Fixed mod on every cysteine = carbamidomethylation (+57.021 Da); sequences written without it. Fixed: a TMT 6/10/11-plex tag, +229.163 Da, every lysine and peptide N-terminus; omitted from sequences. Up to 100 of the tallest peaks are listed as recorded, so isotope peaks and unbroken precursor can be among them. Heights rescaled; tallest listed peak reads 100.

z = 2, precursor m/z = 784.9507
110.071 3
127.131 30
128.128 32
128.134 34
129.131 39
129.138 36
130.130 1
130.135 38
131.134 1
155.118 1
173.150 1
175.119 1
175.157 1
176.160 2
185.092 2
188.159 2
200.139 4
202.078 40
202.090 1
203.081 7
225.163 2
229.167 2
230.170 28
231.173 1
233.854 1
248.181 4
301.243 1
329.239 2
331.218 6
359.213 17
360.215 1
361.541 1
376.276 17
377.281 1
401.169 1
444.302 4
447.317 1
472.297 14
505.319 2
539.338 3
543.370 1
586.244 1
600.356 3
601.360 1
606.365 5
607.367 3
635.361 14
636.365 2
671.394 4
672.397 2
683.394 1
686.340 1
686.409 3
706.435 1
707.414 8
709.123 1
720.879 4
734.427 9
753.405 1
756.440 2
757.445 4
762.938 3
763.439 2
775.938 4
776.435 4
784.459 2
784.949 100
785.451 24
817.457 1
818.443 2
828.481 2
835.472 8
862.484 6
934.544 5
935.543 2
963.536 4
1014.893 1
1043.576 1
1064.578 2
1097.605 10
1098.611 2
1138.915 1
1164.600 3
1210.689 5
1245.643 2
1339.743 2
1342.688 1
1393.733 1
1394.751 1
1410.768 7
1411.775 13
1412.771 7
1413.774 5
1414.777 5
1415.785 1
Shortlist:
  EIYVQTTEK - firm
Modifications: only the fixed ones | Calculated mass: 1567.8863 Da | Intensity explained: 73% | Bonds covered: 8 of 8 | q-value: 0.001 | Precursor neutral mass: 1567.887 Da
Assignments: 127.131: reporter ion, 128.128: reporter ion, 128.134: reporter ion, 129.131: reporter ion, 129.138: reporter ion, 130.130: reporter ion, 130.135: reporter ion, 131.134: reporter ion, 230.170: whole tag, 231.173: whole tag isotope, 331.218: a1+, 359.213: b1+, 360.215: b1+ isotope, 376.276: y1+, 377.281: y1+ isotope, 444.302: a2+, 472.297: b2+, 505.319: y2+, 606.365: y3+, 607.367: y3+ isotope, 635.361: b3+, 636.365: b3+ isotope, 706.435: a4+, 707.414: y4+, 734.427: b4+, 784.949: p++, 785.451: p++ isotope, 817.457: y5-H2O+, 818.443: y5-NH3+, 835.472: y5+, 862.484: b5+, 934.544: y6+, 935.543: a6+, 963.536: b6+, 1064.578: b7+, 1097.605: y7+, 1098.611: y7+ isotope, 1210.689: y8+

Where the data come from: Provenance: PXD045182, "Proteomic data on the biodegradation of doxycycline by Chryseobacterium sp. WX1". The biological material was derived from Chryseobacterium sp. P567. Conditions of this sample: strain: WX1; material: cells; time: 24 h; medium: doxycycline degradation medium. Cleaved with trypsin. MS/MS on Orbitrap Exploris 480, fragmentation by HCD.